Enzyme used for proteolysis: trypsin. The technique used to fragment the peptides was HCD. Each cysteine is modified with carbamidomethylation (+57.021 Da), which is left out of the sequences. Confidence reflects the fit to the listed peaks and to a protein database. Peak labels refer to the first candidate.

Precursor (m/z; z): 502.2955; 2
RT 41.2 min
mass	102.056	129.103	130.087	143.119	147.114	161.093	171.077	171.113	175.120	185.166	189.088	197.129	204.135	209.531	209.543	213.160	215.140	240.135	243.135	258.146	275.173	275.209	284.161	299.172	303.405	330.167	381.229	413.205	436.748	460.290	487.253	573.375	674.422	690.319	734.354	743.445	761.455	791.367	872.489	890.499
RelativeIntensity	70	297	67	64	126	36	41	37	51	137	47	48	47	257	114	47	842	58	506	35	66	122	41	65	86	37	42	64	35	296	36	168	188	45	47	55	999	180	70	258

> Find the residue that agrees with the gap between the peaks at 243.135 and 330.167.
gap=87.032; residue=serine (S); residue mass=87.032

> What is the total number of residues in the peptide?
Peptide length = 9 residues.

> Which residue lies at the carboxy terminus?
Lysine [K].

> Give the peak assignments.
102.056 [immonium E]; 129.103 [y1-H2O]; 130.087 [y1-NH3]; 143.119 [IG-CO internal]; 147.114 [y1]; 161.093 [ST-CO internal]; 171.077 [ST-H2O internal]; 171.113 [IG internal]; 189.088 [ST internal]; 215.140 [a2]; 243.135 [b2]; 275.209 [y2]; 299.172 [IGQ internal]; 330.167 [b3]; 381.229 [y7^2+]; 413.205 [b4-H2O]; 436.748 [y8-H2O^2+]; 460.290 [y4]; 573.375 [y5]; 674.422 [y6]; 743.445 [y7-H2O]; 761.455 [y7]; 872.489 [y8-H2O]; 890.499 [y8]

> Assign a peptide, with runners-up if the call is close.
LESTIGQKK (prob. 0.99)

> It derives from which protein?
26-29kD-proteinase (CtsK1, Q9V3U6), residues 138 to 146.

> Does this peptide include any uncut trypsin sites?
After K8; 1 in total.